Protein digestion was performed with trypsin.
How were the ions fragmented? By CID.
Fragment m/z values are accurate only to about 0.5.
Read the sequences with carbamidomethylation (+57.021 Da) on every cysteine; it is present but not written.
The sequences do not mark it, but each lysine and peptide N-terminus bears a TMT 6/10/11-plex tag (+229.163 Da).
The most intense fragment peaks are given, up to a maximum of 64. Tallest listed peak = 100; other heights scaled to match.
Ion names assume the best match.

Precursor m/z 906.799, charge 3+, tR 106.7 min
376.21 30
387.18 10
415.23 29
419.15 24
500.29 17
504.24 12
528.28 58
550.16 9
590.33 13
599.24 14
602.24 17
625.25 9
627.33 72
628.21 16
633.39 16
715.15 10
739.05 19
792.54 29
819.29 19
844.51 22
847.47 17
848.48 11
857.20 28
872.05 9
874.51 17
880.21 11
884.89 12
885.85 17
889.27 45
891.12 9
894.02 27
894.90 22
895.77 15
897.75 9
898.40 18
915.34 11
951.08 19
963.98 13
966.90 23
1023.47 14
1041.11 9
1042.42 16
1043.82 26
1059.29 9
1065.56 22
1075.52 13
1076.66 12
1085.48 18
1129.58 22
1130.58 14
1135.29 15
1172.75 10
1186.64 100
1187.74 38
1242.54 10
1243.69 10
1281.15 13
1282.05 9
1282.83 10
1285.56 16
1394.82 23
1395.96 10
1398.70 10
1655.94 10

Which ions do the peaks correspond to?
550.16 → y4
792.54 → y6
1042.42 → y8
1129.58 → y9
1242.54 → y10
415.23 → y10³⁺
1059.29 → y17²⁺
844.51 → b5
915.34 → b6
1075.52 → b7
739.05 → b10²⁺
963.98 → b14²⁺
1085.48 → b16²⁺
602.24 → b3 or y14³⁺
898.40 → b6-NH3 or b13-H2O²⁺
1130.58 → y9 13C

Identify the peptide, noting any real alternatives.
QEDLEACCQLLSHILEVLYR
Confidence in the match: 0.99
Lower-ranked matches: n/a

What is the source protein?
Dedicator of cytokinesis protein 1 (DOCK1, Q14185), residues 874 to 893.